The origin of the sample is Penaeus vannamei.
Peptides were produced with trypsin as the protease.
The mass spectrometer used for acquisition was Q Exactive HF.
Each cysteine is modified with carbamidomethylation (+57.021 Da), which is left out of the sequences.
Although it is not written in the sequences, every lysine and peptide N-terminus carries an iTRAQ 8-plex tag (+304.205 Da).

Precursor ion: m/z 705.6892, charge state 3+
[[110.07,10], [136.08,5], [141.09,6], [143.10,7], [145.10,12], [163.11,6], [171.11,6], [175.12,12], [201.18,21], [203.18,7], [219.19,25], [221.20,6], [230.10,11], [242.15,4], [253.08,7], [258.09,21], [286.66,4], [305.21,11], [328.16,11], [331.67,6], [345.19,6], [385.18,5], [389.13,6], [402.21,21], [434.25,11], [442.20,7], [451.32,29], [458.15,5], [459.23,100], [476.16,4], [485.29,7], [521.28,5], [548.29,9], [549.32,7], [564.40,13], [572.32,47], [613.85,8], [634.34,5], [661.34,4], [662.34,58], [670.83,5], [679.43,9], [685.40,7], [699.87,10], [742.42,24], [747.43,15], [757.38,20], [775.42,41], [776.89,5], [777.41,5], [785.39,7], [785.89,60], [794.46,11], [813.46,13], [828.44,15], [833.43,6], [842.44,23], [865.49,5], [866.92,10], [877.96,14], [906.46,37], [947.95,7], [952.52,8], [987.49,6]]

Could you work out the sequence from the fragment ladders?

Precursor m/z = 705.6892, charge = 3+, neutral mass = 2114.046 Da.

y-ion series, C-terminus onward, starting at 19.018 (water plus a proton):
y1 451.32: +432.30 = K(+304.21)
y2 564.40: +113.08 = L/I
y3 679.43: +115.03 = D
y4 794.46: +115.03 = D
y5 865.49: +71.03 = A
y6 952.52: +87.03 = S
Gap from the last y ion to MH+: 1162.53 = a gap that this step does not resolve

b-ion ladder, read starting at the N-terminus, from a single proton (1.007):
b1 434.25: +433.24 = E with the terminal +304.21
b2 548.29: +114.04 = N
b3 662.34: +114.05 = N
b4 775.42: +113.08 = L/I

Given the precursor mass, the b ion at 775.42 and the y ion at 952.52 break bonds that are 388.12 apart: a gap that this step does not resolve

These steps get as far as ENNL[gap 388.12]SADDLK, leaving the gaps open. Read L as L or I.

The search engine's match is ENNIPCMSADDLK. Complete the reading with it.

388.12: PC(+57.02)M, 388.124 by calculation
Whole peptide: calculated 2114.060 Da, measured 2114.046.

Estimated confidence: 0.99
Peak labels:
305.21,whole tag
389.13,internal-PCM
434.25,b1
451.32,y1
476.16,internal-PCMS
548.29,b2
564.40,y2
634.34,a3
662.34,b3
670.83,y9++
679.43,y3
747.43,a4
775.42,b4
794.46,y4
865.49,y5
952.52,y6